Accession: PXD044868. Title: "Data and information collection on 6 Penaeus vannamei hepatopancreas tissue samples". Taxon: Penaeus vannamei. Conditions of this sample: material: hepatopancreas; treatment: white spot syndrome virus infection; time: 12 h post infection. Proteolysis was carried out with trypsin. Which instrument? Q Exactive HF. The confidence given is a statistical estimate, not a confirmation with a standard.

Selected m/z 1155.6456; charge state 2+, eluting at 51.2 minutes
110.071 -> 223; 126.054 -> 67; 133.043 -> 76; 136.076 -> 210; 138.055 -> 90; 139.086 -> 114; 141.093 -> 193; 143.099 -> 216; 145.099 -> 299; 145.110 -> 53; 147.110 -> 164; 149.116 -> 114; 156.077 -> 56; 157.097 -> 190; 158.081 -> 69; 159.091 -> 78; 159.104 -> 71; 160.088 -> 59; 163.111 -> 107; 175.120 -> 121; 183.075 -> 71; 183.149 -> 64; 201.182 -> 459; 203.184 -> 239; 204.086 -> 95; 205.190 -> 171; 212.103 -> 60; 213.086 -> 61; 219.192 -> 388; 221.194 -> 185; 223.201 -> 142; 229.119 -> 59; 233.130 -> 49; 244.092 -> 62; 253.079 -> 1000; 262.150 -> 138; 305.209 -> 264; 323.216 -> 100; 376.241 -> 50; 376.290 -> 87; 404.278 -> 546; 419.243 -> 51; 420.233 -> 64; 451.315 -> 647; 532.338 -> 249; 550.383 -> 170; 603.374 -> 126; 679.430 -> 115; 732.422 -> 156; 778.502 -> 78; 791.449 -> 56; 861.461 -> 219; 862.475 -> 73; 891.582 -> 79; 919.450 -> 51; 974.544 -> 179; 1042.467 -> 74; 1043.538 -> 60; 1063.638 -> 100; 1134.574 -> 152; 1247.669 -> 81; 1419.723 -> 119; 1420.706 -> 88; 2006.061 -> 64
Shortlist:
- (itraq8)-VQAEELC(cam)IGDIVEVK(itraq8) [0.99]
Formula: C87[13C]14H172N24[15N]2O32S; Calculated mass: 2309.2762 Da; Precursor mass error: +0.2 ppm; Intensity explained: 32%; Bonds covered: 13 of 14; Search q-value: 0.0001; Peptide ends: one end was not made by the enzyme; Stretches of unproven order: G9-D10
Peaks accounted for: C(cam) immonium (133.04); a1 (376.29); b1 (404.28); y1 (451.32); b2 (532.34); y2 (550.38); b3 (603.37); y3 (679.43); b4 (732.42); y4 (778.50); b5 (861.46); y5 (891.58); b6 (974.54); y7 (1063.64); b7 (1134.57); b8 (1247.67); b10 (1419.72)